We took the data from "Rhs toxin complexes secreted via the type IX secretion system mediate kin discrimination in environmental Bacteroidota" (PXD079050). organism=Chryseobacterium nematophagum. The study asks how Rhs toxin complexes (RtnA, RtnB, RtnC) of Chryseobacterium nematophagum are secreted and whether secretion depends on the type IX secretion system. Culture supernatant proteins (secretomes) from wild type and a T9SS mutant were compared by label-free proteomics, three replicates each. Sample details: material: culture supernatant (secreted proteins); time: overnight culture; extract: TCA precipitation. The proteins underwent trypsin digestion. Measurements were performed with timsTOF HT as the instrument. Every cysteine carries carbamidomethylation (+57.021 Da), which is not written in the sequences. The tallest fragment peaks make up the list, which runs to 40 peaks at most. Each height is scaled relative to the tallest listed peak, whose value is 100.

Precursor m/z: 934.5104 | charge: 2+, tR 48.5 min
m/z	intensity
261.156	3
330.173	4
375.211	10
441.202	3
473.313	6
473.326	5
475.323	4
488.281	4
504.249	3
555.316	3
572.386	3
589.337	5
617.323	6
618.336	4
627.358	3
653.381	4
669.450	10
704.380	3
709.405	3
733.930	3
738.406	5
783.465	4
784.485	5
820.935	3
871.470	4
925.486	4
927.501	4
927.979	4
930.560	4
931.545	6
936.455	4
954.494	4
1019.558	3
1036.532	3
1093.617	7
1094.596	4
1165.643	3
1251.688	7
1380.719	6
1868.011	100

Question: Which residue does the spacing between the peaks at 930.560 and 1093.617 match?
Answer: The spacing comes out at 163.057. That corresponds to tyrosine (Y), residue mass 163.063.

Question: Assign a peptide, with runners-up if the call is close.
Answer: NIFLESAYFNPVAVRK - secure, 99%

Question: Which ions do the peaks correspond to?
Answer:
* 473.326 = y4
* 572.386 = y5 +V
* 669.450 = y6 +P
* 930.560 = y8 +FN
* 1093.617 = y9 +Y
* 1251.688 = y11 +SA
* 1380.719 = y12 +E
* 820.935 = y14^2 +FL
* 488.281 = b4
* 617.323 = b5 +E
* 738.406 = y13-H2O^2
* 589.337 = a5
* 925.486 = p-H2O^2
* 1868.011 = p

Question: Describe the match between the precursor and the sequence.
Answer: Theoretical m/z 934.5069; mass error +3.8 ppm.